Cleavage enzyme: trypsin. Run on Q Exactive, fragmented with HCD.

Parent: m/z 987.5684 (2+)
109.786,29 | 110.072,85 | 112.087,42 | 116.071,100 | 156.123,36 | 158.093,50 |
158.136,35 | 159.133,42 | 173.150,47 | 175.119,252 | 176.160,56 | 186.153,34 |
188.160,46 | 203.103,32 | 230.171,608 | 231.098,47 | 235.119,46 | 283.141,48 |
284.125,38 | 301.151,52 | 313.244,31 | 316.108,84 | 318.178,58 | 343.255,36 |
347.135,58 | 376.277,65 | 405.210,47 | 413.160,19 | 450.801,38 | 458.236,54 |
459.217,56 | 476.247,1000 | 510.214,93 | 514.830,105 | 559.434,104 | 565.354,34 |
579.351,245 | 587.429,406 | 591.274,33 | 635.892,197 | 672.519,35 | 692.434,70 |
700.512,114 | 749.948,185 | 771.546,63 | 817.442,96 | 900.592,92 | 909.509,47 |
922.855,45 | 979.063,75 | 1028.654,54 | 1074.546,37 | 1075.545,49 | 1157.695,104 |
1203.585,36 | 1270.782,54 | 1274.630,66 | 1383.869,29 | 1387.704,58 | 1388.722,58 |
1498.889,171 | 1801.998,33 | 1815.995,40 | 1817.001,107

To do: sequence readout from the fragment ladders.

With a charge of 2+, the precursor at m/z 987.5684 amounts to 1973.122 Da as a neutral molecule.

y ladder (C-terminus first), start = water + proton (19.018):
y1 175.119: +156.101 = R
y2 318.178: +143.059 = E(+14.02)
y3 405.210: +87.032 = S
y4 476.247: +71.037 = A
y5 591.274: +115.027 = D
y7 817.442: +226.168 = possibly L/I + L/I
y9 1074.546: +257.104 = a gap, perhaps A + W, or E + Q
y10 1203.585: +129.039 = E
y11 1274.630: +71.045 = A
y12 1387.704: +113.074 = L/I
Delta mass, final y ion to intact peptide (MH+): 586.43 = K(+229.16) with the terminal +229.16

Take a proton (1.007) as the start and read the b series from the N-terminus:
b1 587.429: +586.422 = K(+229.16) with the terminal +229.16
b2 700.512: +113.083 = L/I
b3 771.546: +71.034 = A
b4 900.592: +129.046 = E
b5 1028.654: +128.062 = Q
b6 1157.695: +129.041 = E
b7 1270.782: +113.087 = L/I
b8 1383.869: +113.087 = L/I
b9 1498.889: +115.020 = D

We match the spectrum to [TMT6plex]-K[TMT6plex]IAEQELLDASE[Methyl]R, calculated mass 1973.120 Da. The mass differences alone cannot distinguish L from I.

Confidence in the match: fairly confident
Explained peaks:
ion	m/z
imm. R-NH3	112.09
y1-NH3+	158.09
y1+	175.12
SE[Methyl]-CO internal	203.10
whole tag	230.17
SE[Methyl] internal	231.10
y2-NH3+	301.15
y2+	318.18
y3+	405.21
y4-H2O+	458.24
y4-NH3+	459.22
y4+	476.25
a1+	559.43
b6++	579.35
b1+	587.43
y5+	591.27
b7++	635.89
a2+	672.52
b8++	692.43
b2+	700.51
b9++	749.95
b3+	771.55
y7+	817.44
b4+	900.59
p-NH3++	979.06
b5+	1028.65
y9+	1074.55
y9+ M+1	1075.55
b6+	1157.70
y10+	1203.59
b7+	1270.78
y11+	1274.63
b8+	1383.87
y12+	1387.70
b9+	1498.89